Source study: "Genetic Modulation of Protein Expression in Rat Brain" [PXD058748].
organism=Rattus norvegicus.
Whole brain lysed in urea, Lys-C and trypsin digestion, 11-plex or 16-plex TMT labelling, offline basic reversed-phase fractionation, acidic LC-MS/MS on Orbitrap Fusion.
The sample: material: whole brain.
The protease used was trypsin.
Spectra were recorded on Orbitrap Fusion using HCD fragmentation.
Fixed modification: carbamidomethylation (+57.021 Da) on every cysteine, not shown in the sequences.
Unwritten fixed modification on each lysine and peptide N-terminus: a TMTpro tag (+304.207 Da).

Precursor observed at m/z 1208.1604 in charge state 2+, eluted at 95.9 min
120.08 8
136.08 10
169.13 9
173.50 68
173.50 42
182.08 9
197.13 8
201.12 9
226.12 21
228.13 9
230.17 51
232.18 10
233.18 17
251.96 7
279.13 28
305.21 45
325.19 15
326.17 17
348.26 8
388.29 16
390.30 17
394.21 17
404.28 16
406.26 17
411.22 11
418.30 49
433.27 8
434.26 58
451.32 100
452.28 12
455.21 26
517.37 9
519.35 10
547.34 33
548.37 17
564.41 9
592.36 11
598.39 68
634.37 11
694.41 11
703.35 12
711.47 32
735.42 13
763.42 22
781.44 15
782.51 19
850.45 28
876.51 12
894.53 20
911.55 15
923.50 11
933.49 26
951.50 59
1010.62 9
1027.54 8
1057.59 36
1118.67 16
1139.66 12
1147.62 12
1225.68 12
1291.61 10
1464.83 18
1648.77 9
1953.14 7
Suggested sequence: EISESTPVEEVEALFK (confidence 99%)
Theoretical neutral mass: 2414.3078 Da
Precursor error: -0.6 ppm
Explained intensity: 53%
Protein match: La ribonucleoprotein 4B (Larp4b, A0A8I6AUI4)
Location: 1216-1231
Protein's organism: Rattus norvegicus
Observed mass: 2414.306 Da
Fragment matches: [(451.32, "y1"), (598.39, "y2"), (711.47, "y3"), (782.51, "y4"), (911.55, "y5"), (1010.62, "y6"), (1139.66, "y7"), (1464.83, "y10"), (434.26, "b1"), (547.34, "b2"), (634.37, "b3"), (763.42, "b4"), (850.45, "b5"), (951.50, "b6"), (1147.62, "b8"), (894.53, "y5-NH3"), (933.49, "b6-H2O"), (406.26, "a1"), (519.35, "a2"), (735.42, "a4"), (923.50, "a6"), (169.13, "internal PV-CO"), (197.13, "internal PV"), (201.12, "internal IS"), (326.17, "internal PVE"), (455.21, "internal PVEE"), (120.08, "Imm-F"), (305.21, "tag ion")]